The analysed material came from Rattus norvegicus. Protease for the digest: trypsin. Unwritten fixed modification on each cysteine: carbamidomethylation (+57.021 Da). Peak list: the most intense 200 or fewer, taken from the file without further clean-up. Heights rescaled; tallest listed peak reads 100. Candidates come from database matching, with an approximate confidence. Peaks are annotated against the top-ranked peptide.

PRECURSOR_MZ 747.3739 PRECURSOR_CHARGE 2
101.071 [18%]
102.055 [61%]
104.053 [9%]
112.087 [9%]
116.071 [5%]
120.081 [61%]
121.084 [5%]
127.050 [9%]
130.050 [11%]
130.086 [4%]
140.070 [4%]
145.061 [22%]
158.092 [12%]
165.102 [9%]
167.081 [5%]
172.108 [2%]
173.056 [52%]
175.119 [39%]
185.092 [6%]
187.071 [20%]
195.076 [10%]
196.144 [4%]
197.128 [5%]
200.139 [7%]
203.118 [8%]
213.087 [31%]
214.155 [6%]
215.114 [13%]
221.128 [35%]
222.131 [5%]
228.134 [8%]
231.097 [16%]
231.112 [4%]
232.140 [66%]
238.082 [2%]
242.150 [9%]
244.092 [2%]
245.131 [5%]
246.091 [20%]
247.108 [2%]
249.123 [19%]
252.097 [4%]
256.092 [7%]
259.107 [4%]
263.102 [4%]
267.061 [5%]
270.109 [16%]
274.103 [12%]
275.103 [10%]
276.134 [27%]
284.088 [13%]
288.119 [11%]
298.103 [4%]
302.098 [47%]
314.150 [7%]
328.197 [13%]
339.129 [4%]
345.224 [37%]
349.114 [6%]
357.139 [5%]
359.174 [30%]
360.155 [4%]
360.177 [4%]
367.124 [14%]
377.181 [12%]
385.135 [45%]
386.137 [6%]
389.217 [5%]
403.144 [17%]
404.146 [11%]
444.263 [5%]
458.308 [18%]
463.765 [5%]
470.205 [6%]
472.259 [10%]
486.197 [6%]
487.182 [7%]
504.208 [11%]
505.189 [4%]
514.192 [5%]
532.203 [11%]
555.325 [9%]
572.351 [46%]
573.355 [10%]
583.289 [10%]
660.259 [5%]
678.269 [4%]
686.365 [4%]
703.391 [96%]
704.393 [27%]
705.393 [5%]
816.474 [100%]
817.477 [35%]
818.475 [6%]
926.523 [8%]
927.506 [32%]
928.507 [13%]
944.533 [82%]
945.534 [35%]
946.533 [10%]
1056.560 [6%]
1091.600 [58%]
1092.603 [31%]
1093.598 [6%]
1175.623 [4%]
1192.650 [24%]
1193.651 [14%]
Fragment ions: 816.47 y7, 703.39 y6, 944.53 y8, 232.14 y2, 102.06 imm(E), 120.08 imm(F), 1091.60 y9, 173.06 b2, 302.10 b3, 572.35 y5, 385.14 b4-H2O, 175.12 y1, 345.22 y3, 221.13 int. TF-CO, 817.48 y7 iso1, 945.53 y8 iso1, 927.51 y8-NH3, 1092.60 y9 iso1, 213.09 int. ET-H2O, 359.17 int. LMN, 276.13 int. FQ, 704.39 y6 iso1, 1192.65 y10, 145.06 a2, 246.09 int. MN, 187.07 int. GE, 249.12 int. TF, 458.31 y4, 101.07 imm(Q), 403.14 b4, 270.11 int. GET-H2O, 231.10 int. ET, 1193.65 y10 iso1, 215.11 y2-NH3, 284.09 b3-H2O, 928.51 y8-NH3 iso1, 328.20 y3-NH3, 158.09 y1-NH3, 274.10 a3, 377.18 int. TFQ, 532.20 b5-H2O, 288.12 int. GET, 472.26 int. LMNL, 573.36 y5 iso1, 946.53 y8 iso2, 555.33 y5-NH3, 242.15 int. QL, 112.09 imm(R-NH3), 104.05 imm(M), 228.13 int. NL, 200.14 int. NL-CO, 1093.60 y9 iso2, 386.14 b4-H2O iso1, 818.48 y7 iso2, 214.16 int. QL-CO, 389.22 int. FQL, 660.26 b6-H2O, 222.13 int. TF-CO iso1, 705.39 y6 iso2, 121.08 imm(F) iso1, 245.13 int. LM, 231.11 int. TF-H2O, 360.18 int. LMN iso1, 686.37 y6-NH3, 1175.62 y10-NH3, 678.27 b6
ID: DGETFQLMNLLGR
ID confidence: confident
Elemental formula: C64H104N18O21S
Theoretical neutral mass: 1492.7344 Da
Share of listed intensity explained: 86%
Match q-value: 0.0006
From protein: RCG31965 (Mup5, A6KDY3)
Position in protein: 129-141
Observed mass: 1492.733 Da